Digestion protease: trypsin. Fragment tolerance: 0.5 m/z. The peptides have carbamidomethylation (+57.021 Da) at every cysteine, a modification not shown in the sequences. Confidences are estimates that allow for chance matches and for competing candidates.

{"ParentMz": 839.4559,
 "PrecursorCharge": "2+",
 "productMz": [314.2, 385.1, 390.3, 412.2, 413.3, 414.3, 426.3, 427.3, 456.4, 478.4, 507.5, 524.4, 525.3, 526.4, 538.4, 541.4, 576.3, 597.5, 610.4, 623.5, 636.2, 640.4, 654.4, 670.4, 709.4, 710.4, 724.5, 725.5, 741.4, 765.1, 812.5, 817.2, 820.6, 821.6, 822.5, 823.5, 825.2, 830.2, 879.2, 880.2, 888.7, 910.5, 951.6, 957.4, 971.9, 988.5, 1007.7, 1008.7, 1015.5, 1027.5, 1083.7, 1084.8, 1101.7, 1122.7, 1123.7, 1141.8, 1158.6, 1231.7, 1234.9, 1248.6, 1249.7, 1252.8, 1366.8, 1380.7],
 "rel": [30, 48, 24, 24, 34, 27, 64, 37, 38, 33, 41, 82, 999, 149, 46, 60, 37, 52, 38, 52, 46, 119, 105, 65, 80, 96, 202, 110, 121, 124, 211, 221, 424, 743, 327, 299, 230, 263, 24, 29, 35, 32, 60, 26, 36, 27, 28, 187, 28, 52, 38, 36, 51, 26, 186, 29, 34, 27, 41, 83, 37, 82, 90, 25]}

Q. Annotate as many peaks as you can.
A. y4 at 525.3 | y5 at 640.4 | y6 at 741.4 | y8 at 951.6 | y9 at 1008.7 | y10 at 1123.7 | y12 at 1366.8 | b6 at 670.4 | b13 at 1380.7 | y4-H2O at 507.5 | y5-NH3 at 623.5 | y7-H2O at 820.6 | y7-NH3 at 821.6 | b5-NH3 at 538.4 | b7-H2O at 709.4 | b7-NH3 at 710.4 | a8 at 812.5 | y6-NH3 or y13-H2O++ at 724.5 | y11 or b12 at 1252.8 | y4 isotope at 526.4 | y7-NH3 isotope at 822.5

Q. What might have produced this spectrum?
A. VLVNEDGIPTDVQLR(+10.01), 99%